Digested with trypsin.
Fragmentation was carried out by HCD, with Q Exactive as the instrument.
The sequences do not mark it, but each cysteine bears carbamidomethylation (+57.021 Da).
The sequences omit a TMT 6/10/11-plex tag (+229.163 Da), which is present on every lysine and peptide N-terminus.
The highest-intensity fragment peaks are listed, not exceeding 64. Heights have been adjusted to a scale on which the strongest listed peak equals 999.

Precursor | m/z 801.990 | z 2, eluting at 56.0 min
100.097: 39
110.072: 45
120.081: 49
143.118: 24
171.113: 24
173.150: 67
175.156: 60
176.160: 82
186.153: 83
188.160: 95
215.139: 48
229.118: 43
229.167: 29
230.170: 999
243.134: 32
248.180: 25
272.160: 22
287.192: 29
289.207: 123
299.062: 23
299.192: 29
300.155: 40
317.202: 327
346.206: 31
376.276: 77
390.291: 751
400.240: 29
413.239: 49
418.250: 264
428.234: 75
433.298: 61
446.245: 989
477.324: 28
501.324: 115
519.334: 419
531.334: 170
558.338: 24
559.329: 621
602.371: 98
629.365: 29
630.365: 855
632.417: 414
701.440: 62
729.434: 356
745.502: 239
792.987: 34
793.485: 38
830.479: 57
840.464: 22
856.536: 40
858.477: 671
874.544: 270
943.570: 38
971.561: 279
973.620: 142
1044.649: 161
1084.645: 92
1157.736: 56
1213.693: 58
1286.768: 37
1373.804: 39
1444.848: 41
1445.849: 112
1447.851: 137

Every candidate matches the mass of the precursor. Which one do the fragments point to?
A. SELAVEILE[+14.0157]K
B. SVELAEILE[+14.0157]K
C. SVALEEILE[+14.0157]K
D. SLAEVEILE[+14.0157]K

Option A: SELAVEILE[+14.0157]K.

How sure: probable, 90%
Ion assignments: {"y1": 376.276, "y2": 519.334, "y3": 632.417, "y4": 745.502, "y5": 874.544, "y6": 973.620, "y7": 1044.649, "y8": 1157.736, "y9": 1286.768, "b1": 317.202, "b2": 446.245, "b3": 559.329, "b4": 630.365, "b5": 729.434, "b6": 858.477, "b7": 971.561, "b8": 1084.645, "y2-H2O": 501.324, "y5-H2O": 856.536, "b2-H2O": 428.234, "b6-H2O": 840.464, "a1": 289.207, "a2": 418.250, "a3": 531.334, "a4": 602.371, "a5": 701.440, "a6": 830.479, "a7": 943.570, "precursor-H2O++": 792.987, "AV-CO internal": 143.118, "AV internal": 171.113, "EL-CO internal": 215.139, "VE internal": 229.118, "EL internal": 243.134, "AVE internal": 300.155, "ELAV internal": 413.239, "tag ion": 230.170, "precursor-H2O++ iso1": 793.485}